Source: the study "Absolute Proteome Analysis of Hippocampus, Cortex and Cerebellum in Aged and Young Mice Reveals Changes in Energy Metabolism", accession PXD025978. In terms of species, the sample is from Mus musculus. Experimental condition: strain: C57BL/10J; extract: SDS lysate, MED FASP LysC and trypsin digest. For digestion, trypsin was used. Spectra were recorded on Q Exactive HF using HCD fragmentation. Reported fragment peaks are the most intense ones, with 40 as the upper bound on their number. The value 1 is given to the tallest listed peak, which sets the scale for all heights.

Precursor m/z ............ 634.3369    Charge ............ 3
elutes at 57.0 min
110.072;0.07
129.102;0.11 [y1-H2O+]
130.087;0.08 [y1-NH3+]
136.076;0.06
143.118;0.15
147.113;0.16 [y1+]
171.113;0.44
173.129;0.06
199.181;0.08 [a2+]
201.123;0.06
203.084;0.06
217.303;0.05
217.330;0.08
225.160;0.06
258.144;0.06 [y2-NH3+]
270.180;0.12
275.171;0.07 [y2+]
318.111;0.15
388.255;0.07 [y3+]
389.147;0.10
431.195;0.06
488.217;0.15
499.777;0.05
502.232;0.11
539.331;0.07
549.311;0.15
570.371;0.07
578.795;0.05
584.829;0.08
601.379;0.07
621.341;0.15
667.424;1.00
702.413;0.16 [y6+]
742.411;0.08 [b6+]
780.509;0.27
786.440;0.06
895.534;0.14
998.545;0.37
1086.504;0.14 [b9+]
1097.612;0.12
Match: IIRETENDDLTNVIQK, 0.90
Elemental formula: C80H137N23O30
Matched intensity: 19%
Cleavages seen: 6 of 15
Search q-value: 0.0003
Source protein: Importin-7 (Ipo7, Q9EPL8)
Residues: 549-564
Stretches of unproven order: I1-E6, N7-D9, T11-V13